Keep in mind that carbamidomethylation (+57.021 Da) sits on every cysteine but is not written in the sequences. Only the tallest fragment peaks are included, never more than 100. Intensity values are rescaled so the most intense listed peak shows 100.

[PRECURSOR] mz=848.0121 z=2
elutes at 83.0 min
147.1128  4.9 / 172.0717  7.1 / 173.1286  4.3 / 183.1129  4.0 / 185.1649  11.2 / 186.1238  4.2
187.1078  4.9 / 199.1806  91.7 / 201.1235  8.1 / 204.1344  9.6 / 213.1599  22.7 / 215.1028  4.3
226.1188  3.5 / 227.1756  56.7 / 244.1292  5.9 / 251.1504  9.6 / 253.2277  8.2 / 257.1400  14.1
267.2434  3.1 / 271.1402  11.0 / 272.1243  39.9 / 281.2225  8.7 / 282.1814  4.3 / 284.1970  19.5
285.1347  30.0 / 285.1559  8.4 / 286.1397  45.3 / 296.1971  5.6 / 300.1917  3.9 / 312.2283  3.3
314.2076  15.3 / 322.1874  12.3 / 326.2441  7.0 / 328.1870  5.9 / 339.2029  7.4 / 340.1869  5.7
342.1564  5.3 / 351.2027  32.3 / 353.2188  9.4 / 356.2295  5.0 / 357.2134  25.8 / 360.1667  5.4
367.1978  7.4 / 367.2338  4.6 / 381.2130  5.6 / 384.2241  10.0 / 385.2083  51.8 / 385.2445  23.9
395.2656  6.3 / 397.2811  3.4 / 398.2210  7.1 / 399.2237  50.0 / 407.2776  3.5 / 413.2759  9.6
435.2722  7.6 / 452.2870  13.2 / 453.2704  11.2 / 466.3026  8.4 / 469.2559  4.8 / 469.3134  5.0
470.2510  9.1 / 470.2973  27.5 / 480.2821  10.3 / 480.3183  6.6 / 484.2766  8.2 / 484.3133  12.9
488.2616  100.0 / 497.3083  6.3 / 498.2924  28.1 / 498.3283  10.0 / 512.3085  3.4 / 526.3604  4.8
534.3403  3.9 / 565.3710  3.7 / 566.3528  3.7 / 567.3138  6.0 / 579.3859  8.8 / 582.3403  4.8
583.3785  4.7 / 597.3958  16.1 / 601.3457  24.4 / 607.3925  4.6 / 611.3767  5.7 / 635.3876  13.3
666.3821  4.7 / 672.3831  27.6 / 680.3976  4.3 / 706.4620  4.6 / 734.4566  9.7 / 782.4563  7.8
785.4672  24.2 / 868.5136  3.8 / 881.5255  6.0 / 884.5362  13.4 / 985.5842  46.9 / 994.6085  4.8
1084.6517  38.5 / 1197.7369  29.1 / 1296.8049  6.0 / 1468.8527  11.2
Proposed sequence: LLGN[Deamidated]VLVTVLAIHFGK, secure
Elemental formula: C81H135N19O20
Calculated mass: 1694.0131 Da
Precursor error: -2.0 ppm
Bonds covered: 14 of 15
Measured neutral mass: 1694.010 Da
Ions assigned:
147.1128,y1+
173.1286,int. VT-CO
183.1129,int. VT-H2O
185.1649,int. VL-CO
186.1238,y2-H2O+
187.1078,y2-NH3+
199.1806,a2+
201.1235,int. VT
204.1344,y2+
213.1599,int. VL
215.1028,int. N[Deamidated]V
227.1756,b2+
251.1504,int. IH
257.1400,int. HF-CO
272.1243,int. GN[Deamidated]V
282.1814,int. VTV-H2O
284.1970,b3+
285.1347,int. HF
286.1397,int. LGN[Deamidated]
296.1971,int. LVT-H2O
300.1917,int. VTV
312.2283,int. VLV
314.2076,int. LVT
322.1874,int. AIH
328.1870,int. N[Deamidated]VL
342.1564,int. HFG
351.2027,y3+
381.2130,b4-H2O+
385.2083,int. LGN[Deamidated]V
385.2445,int. TVLA
397.2811,int. VLAI
398.2210,int. IHF
399.2237,b4+
413.2759,int. VLVT
435.2722,int. LAIH
469.2559,int. AIHF
470.2510,y4-H2O+
470.2973,a5+
480.2821,b5-H2O+
488.2616,y4+
498.2924,b5+
583.3785,a6+
601.3457,y5+
611.3767,b6+
672.3831,y6+
785.4672,y7+
884.5362,y8+
985.5842,y9+
1084.6517,y10+
1197.7369,y11+
1296.8049,y12+
1468.8527,y14+

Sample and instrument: Sample species: Homo sapiens. Enzymatic digestion was performed using trypsin. Ion dissociation was performed by HCD.